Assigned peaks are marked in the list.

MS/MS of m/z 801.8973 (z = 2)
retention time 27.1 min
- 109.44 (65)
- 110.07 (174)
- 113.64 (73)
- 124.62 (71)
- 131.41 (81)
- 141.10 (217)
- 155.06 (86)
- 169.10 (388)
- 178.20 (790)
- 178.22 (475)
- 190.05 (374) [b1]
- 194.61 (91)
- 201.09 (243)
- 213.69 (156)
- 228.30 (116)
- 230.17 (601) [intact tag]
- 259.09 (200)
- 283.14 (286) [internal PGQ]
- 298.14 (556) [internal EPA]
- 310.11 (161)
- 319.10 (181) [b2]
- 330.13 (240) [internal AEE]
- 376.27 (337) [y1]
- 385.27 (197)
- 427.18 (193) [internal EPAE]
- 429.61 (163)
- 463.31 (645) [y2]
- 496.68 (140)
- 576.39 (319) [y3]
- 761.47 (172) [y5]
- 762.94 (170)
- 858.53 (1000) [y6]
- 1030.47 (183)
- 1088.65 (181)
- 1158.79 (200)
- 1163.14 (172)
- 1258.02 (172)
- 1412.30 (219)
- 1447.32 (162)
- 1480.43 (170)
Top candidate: (ac)-M(ox)EPAEEPGQISK(tmt), probability 99%
Modified residues: acetylation on the N-terminus, oxidation on M1 and a TMT 6/10/11-plex tag on K12
Elemental formula: C65[13C]4H112N15[15N]O25S
Calculated mass: 1601.7810 Da
Mass error: -0.6 ppm
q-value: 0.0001
Source protein: Protein phosphatase 1 regulatory subunit 3A (Ppp1r3a, Q99MR9)
Location: 1-12
Neutral mass: 1601.780 Da

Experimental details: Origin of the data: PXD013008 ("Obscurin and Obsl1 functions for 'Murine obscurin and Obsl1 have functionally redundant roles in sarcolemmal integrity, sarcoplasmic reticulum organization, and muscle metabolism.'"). Species sampled: Mus musculus. The peptides come from proteins digested with trypsin. MS2 spectra: HCD, acquired on LTQ Orbitrap Elite.